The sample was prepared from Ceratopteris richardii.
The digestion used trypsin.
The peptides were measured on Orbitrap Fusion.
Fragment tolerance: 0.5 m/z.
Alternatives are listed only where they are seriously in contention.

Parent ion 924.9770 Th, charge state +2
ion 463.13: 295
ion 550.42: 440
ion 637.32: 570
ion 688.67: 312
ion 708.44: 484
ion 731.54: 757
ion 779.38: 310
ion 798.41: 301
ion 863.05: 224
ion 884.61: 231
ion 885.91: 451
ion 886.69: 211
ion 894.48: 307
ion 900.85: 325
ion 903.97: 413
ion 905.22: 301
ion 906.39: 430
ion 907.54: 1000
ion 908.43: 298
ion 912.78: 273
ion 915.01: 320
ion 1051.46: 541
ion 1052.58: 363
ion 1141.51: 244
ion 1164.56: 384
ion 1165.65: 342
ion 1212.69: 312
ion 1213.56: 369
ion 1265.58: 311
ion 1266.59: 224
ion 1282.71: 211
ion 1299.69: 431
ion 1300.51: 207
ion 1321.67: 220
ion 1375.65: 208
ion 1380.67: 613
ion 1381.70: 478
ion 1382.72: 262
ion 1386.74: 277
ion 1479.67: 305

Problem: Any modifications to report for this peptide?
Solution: No, none to report.

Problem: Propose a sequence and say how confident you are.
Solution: ANAIVSEIQGSAASSPLPH [99%]

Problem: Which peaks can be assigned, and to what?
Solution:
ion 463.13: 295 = y4
ion 550.42: 440 = y5
ion 637.32: 570 = y6
ion 688.67: 312 = n/a
ion 708.44: 484 = y7
ion 731.54: 757 = n/a
ion 779.38: 310 = y8
ion 798.41: 301 = b8
ion 863.05: 224 = n/a
ion 884.61: 231 = n/a
ion 885.91: 451 = n/a
ion 886.69: 211 = n/a
ion 894.48: 307 = n/a
ion 900.85: 325 = n/a
ion 903.97: 413 = n/a
ion 905.22: 301 = n/a
ion 906.39: 430 = n/a
ion 907.54: 1000 = n/a
ion 908.43: 298 = n/a
ion 912.78: 273 = n/a
ion 915.01: 320 = n/a
ion 1051.46: 541 = y11
ion 1052.58: 363 = y11 13C
ion 1141.51: 244 = b12
ion 1164.56: 384 = y12
ion 1165.65: 342 = y12 13C
ion 1212.69: 312 = b13
ion 1213.56: 369 = n/a
ion 1265.58: 311 = n/a
ion 1266.59: 224 = n/a
ion 1282.71: 211 = b14-NH3
ion 1299.69: 431 = b14
ion 1300.51: 207 = b14 13C
ion 1321.67: 220 = n/a
ion 1375.65: 208 = n/a
ion 1380.67: 613 = y14
ion 1381.70: 478 = y14 13C
ion 1382.72: 262 = n/a
ion 1386.74: 277 = b15
ion 1479.67: 305 = y15

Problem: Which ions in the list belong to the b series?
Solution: b8, b12, b13, b14 and b15.

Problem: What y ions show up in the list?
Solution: y4, y5, y6, y7, y8, y11, y12, y14 and y15.